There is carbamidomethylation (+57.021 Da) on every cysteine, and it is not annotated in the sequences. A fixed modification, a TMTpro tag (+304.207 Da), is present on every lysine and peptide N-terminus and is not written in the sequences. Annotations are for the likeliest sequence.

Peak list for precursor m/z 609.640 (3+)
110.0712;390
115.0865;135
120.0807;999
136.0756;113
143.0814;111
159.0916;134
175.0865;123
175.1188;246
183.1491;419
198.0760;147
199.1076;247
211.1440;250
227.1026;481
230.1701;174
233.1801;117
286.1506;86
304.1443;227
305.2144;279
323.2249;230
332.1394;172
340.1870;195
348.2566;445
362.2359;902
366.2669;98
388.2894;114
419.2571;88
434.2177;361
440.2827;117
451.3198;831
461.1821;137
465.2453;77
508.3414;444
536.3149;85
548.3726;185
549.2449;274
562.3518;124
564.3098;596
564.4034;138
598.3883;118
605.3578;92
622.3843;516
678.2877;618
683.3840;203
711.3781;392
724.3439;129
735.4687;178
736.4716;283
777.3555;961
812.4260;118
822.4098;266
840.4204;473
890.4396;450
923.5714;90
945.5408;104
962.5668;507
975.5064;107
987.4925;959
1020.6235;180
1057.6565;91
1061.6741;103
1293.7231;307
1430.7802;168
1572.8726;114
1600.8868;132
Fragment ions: 175.1188 [y1]; 434.2177 [y3]; 549.2449 [y4]; 678.2877 [y5]; 777.3555 [y6]; 890.4396 [y7]; 987.4925 [y8]; 362.2359 [b1]; 564.3098 [b2]; 711.3781 [b3]; 840.4204 [b4]; 286.1506 [y2-17]; 724.3439 [y11-18^2]; 822.4098 [b4-18]; 536.3149 [a2]; 683.3840 [a3]; 812.4260 [a4]; 183.1491 [internal PL-28]; 199.1076 [internal EP-28]; 211.1440 [internal PL]; 227.1026 [internal EP]; 340.1870 [internal EPL]; 120.0807 [immonium F]; 159.0916 [immonium W]; 305.2144 [tag ion]
Proposed peptide: GW[Oxidation]FEPLVEDMQR (prob. 90%)
Modified residues: oxidation on W2
Chemical formula: C76[13C]7H124N18[15N]2O24S
Intensity explained: 56%
Cleavages seen: 10 of 11
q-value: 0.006
Measured neutral mass: 1825.898 Da
Order not fixed by the main ion series: M10-Q11

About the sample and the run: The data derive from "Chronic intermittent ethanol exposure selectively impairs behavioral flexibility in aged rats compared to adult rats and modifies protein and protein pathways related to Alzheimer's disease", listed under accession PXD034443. Biological source: Rattus norvegicus. Conditions of this sample: material: hippocampus; time: aged (70 weeks old at start); tmt mix: ethanol gavage and water gavage rats; fraction: 22. Proteolysis was carried out with trypsin. Which instrument? Q Exactive HF.